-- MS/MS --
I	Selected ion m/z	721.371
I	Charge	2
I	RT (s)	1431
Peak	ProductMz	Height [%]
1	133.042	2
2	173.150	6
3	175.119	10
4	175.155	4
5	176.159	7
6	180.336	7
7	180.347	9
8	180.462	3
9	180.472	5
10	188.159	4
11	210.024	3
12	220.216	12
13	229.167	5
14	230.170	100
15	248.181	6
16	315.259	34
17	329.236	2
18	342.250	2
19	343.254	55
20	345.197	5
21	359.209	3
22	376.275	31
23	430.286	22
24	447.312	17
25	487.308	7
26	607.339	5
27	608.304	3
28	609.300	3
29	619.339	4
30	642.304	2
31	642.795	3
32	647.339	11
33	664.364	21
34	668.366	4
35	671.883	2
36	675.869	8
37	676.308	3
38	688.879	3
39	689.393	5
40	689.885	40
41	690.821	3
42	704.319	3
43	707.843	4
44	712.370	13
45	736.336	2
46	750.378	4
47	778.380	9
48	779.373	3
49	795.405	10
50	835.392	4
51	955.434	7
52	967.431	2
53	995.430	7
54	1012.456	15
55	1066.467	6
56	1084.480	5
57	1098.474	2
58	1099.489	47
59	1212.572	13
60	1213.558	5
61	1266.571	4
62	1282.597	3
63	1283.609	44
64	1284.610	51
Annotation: 376.275 y1, 447.312 y2, 607.339 y3, 664.364 y4, 795.405 y5, 955.434 y6, 1012.456 y7, 1099.489 y8, 343.254 b1, 430.286 b2, 487.308 b3, 647.339 b4, 778.380 b5, 835.392 b6, 995.430 b7, 1066.467 b8, 315.259 a1, 619.339 a4, 750.378 a5, 967.431 a7, 712.370 prec-H2O^2+, 133.042 imm C(cam), 230.170 cleaved tag
Putative IDs:
1. [+229.1629]-ISGC[+57.0215]MGC[+57.0215]AK[+229.1629] (confident)
Mods: a TMT 6/10/11-plex tag on the N-terminus, carbamidomethylation on C4, carbamidomethylation on C7 and a TMT 6/10/11-plex tag on K9; Elemental formula: C53[13C]8H106N14[15N]2O17S3; Calculated monoisotopic mass: 1440.7293 Da; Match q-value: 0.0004; Observed mass: 1440.727 Da

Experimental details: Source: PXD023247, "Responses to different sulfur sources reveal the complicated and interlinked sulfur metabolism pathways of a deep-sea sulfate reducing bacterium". Origin (species): Oceanidesulfovibrio marinus. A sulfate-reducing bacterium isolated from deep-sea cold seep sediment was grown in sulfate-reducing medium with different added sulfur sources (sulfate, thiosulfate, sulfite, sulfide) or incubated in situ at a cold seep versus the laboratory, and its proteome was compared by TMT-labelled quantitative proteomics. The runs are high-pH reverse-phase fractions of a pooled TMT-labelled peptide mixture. Conditions of this sample: run type: fraction series; strain: CS1; material: cells. The protease used was trypsin. Fragmentation: HCD; instrument: Q Exactive Plus.